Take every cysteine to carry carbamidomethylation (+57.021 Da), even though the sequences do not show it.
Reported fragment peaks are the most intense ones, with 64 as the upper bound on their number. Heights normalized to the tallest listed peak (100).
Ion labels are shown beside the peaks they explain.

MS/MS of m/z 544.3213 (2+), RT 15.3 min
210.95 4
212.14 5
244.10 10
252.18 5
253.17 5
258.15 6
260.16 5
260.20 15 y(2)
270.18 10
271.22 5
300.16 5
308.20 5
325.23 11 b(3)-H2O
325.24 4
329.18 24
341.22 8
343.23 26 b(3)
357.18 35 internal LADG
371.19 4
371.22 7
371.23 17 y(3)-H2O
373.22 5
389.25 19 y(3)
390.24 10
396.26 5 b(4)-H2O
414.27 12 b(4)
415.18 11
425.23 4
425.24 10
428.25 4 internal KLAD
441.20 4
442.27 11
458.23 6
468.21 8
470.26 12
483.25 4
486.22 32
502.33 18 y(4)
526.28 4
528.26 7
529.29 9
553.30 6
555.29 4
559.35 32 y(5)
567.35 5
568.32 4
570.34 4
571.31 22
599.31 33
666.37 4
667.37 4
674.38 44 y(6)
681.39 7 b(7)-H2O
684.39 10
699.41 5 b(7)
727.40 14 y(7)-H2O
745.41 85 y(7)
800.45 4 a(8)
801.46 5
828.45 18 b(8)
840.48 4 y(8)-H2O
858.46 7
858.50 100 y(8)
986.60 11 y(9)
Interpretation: TKLADGLELK
Conf.: 0.99
Modified residues: none | Calculated monoisotopic mass: 1086.6285 Da | Cleavages seen: 8 of 9 | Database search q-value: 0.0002 | Neutral mass: 1086.628 Da

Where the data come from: Peptides were produced with trypsin as the protease. The mass spectrometer was timsTOF Pro.